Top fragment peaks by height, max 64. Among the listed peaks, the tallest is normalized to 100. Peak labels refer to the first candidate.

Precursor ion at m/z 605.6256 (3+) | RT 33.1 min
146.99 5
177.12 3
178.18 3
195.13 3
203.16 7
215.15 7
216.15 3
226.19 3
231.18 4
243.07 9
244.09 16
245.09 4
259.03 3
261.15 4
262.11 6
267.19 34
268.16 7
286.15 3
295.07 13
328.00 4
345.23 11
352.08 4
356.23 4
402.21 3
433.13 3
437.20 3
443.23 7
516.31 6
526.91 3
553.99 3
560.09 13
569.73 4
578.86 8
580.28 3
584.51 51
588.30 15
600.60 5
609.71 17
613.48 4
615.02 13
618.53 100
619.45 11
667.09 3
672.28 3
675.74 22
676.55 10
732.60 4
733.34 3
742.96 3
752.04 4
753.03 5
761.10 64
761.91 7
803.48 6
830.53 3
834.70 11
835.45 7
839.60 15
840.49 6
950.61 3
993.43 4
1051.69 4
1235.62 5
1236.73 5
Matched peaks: y(1) = 146.99; y(2)-18 = 226.19; y(2) = 244.09; a(2) = 267.19; b(2) = 295.07; y(3) = 345.23; b(3) = 352.08; y(7)^2+ = 402.21; b(8)^2+ = 433.13; y(4)-17 = 443.23; y(10)^2+ = 569.73; b(5) = 580.28; y(11)-18^2+ or y(11)-17^2+ = 609.71; y(11)^2+ = 618.53; y(12)^2+ = 675.74; y(13)^2+ = 732.60; y(14)^2+ = 761.10; y(7) = 803.48; y(15)^2+ or b(15)^2+ = 834.70; y(8) = 950.61; y(9) = 1051.69; y(11) = 1235.62; y(11) isotope = 1236.73
Best hit: M(ox)FGLDPSTFKQSDTPK - high
Mods: oxidation on M1; Elemental formula: C80H123N19O27S; Share of listed intensity explained: 55%; Protein's organism: Ruminiclostridium cellulolyticum; Neutral mass: 1813.855 Da; Order not shown by the fragments: M1-F2, K10-D13

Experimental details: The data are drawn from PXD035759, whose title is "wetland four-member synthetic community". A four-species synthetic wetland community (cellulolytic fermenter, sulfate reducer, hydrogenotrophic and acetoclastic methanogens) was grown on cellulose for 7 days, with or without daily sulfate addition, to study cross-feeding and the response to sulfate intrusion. The proteins underwent trypsin digestion. MS instrument: LTQ Orbitrap Elite | fragmentation: HCD. Fragment tolerance: 0.5 m/z.